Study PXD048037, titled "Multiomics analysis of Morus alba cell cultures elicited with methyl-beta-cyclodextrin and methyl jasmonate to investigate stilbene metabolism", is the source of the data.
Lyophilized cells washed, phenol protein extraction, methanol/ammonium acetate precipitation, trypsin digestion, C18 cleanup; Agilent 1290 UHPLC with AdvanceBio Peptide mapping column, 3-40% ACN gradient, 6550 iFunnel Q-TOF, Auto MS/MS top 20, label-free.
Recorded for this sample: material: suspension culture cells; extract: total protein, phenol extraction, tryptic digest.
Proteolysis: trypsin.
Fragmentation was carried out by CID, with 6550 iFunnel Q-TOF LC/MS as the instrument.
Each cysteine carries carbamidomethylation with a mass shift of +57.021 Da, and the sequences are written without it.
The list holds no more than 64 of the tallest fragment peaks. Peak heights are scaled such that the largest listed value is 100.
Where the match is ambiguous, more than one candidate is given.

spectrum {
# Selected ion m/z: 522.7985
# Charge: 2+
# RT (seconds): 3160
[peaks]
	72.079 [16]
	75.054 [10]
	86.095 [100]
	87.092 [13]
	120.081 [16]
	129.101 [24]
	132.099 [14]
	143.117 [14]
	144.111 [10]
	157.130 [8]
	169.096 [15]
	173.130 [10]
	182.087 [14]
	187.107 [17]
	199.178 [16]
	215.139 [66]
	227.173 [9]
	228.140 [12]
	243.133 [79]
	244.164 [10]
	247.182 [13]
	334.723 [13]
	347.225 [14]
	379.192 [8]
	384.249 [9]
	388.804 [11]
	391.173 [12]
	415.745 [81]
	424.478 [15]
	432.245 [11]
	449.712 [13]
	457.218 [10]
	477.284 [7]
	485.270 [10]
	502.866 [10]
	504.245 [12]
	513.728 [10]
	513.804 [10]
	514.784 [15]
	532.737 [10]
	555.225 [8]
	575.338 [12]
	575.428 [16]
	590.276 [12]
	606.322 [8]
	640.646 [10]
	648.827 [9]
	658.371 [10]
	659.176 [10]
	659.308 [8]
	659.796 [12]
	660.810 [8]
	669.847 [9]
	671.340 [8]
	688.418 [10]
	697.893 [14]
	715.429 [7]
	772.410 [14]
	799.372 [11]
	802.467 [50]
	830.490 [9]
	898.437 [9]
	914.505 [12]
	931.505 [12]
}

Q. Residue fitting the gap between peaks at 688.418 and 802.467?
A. Taking the difference yields 114.049, in agreement with asparagine (N), residue mass 114.043.

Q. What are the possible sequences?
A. LENLDLTVK [0.99]

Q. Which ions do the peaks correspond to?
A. {"imm(V)": 72.079, "imm(L/I)": 86.095, "y1-H2O": 129.101, "a2": 215.139, "b2": 243.133, "y3": 347.225, "y5": 575.338, "y6": 688.418, "y7": 802.467, "y8": 931.505}

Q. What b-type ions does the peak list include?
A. b2.

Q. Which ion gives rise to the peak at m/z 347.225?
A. The ion y3 accounts for m/z 347.225: the last 3 residues (TVK), charge 1+.

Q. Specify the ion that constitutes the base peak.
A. The signal at m/z 86.095 is annotated imm(L/I): the immonium ion of leucine or isoleucine.

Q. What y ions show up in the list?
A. y3, y5, y6, y7 and y8.